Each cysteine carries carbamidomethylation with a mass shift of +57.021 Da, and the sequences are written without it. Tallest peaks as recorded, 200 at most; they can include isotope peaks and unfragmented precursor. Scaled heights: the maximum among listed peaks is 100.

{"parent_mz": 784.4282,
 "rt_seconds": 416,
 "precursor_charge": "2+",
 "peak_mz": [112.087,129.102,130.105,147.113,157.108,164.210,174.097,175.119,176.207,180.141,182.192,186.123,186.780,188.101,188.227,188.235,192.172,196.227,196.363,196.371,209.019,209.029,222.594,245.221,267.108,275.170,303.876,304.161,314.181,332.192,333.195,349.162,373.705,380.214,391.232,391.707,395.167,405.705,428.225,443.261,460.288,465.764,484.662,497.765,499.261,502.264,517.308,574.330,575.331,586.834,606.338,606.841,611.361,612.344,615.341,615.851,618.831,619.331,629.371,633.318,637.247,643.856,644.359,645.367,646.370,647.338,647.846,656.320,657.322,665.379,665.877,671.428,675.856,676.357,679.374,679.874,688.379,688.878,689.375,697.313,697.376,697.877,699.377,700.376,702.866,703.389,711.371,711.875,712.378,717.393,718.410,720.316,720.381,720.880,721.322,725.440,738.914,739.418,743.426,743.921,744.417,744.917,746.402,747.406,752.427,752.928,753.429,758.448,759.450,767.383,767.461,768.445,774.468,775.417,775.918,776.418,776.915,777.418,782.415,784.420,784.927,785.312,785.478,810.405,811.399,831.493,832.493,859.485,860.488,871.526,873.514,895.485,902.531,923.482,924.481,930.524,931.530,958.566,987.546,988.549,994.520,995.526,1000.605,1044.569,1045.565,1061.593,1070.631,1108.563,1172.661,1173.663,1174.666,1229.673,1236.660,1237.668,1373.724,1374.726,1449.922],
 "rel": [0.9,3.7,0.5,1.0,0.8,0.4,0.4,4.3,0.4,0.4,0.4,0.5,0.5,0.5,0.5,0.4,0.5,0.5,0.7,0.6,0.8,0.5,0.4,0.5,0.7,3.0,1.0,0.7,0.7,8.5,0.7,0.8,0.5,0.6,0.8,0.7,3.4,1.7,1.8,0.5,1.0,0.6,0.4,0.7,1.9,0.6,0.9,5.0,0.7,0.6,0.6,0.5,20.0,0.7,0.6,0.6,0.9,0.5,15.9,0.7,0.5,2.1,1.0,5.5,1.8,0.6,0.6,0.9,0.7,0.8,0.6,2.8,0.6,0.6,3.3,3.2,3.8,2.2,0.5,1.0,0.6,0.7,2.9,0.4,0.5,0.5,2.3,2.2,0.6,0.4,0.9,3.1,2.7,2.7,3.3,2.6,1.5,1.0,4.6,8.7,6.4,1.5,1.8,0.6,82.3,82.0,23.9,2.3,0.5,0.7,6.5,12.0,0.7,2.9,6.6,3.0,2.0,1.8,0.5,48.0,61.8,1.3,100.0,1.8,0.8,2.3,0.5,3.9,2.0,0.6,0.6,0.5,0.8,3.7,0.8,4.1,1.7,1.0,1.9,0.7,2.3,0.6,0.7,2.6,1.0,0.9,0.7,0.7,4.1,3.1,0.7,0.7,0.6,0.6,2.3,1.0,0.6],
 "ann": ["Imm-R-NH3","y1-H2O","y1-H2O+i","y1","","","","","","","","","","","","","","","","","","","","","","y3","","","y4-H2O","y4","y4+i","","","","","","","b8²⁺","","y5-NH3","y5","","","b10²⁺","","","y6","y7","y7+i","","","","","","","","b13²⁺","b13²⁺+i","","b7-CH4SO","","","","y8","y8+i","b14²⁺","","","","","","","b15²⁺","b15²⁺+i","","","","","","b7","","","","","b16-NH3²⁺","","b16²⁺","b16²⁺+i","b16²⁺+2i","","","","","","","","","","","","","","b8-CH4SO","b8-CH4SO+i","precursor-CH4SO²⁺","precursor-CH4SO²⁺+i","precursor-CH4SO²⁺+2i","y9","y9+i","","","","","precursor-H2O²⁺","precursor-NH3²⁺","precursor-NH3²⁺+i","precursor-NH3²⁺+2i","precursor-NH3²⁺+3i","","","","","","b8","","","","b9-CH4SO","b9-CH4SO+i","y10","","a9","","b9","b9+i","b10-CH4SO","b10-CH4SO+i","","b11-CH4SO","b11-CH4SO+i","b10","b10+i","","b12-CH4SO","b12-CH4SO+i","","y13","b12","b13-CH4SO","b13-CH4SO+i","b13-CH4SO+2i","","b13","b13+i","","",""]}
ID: RM[+15.9949]GHAGAIIAGGKGGAK
How sure: almost certain
Modifications: oxidation on M2 | Calculated mass: 1566.8413 Da | Mass error: +0.4 ppm | Cleavages seen: 11 of 16 | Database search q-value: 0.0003 | Source protein: Succinate--CoA ligase [ADP/GDP-forming] subunit alpha, mitochondrial (SUCLG1, P53597) | Position in protein: 296-312 | Species: Homo sapiens | Measured neutral mass: 1566.842 Da | Order not fixed by the main ion series: R1-H4, A5-A7

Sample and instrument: Organism: Homo sapiens. Experimental condition: material: right atrium biopsy; clinical group: mitral valve regurgitation; fraction: 12. Protease used: trypsin. Mass spectrometer: Q Exactive. Fragmentation method: HCD.